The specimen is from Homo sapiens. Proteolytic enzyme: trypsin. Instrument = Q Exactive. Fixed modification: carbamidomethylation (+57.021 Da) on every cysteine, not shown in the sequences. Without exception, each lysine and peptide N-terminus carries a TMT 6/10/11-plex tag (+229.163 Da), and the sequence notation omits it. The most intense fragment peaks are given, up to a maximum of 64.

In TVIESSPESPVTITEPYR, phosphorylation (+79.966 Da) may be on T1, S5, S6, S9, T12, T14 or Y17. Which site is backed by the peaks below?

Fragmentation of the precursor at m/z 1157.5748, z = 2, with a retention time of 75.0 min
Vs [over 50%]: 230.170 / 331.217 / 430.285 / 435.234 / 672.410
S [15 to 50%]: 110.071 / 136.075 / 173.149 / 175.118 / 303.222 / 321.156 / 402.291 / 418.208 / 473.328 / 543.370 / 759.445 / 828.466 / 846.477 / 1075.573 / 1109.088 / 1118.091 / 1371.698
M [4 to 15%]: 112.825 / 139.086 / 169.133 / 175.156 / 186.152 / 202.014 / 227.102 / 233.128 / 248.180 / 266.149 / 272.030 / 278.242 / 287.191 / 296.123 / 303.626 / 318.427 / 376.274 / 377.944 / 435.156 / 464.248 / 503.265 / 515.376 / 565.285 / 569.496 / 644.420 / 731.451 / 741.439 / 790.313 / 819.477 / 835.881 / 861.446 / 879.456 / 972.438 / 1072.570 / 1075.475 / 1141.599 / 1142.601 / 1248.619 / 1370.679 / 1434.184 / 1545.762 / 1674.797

Supporting ion data: b6 at 846.477 and b8 at 1072.570. Fit: S9, not S6. The ion evidence from y7 at 879.456 and y9 at 1075.573 matches a modified S9 and not a modification on T12. Placement on S9 fits b5 at 759.445, b6 at 846.477 and b8 at 1072.570; placement on S5 does not. The residue carrying it is S9: TVIESSPES(ph)PVTITEPYR.

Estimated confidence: almost certain, 99%
Annotated peaks:
| m/z | ion |
|---|---|
| 175.12 | y1 |
| 435.23 | y3 |
| 879.46 | y7 |
| 1075.57 | y9 |
| 331.22 | b1 |
| 430.29 | b2 |
| 543.37 | b3 |
| 672.41 | b4 |
| 759.45 | b5 |
| 846.48 | b6 |
| 1072.57 | b8 |
| 321.16 | y2-NH3 |
| 418.21 | y3-NH3 |
| 861.45 | y7-H2O |
| 741.44 | b5-H2O |
| 828.47 | b6-H2O |
| 1141.60 | b9-H3PO4 |
| 303.22 | a1 |
| 402.29 | a2 |
| 515.38 | a3 |
| 644.42 | a4 |
| 731.45 | a5 |
| 227.10 | int(PE) |
| 136.08 | imm Y |
| 230.17 | intact tag |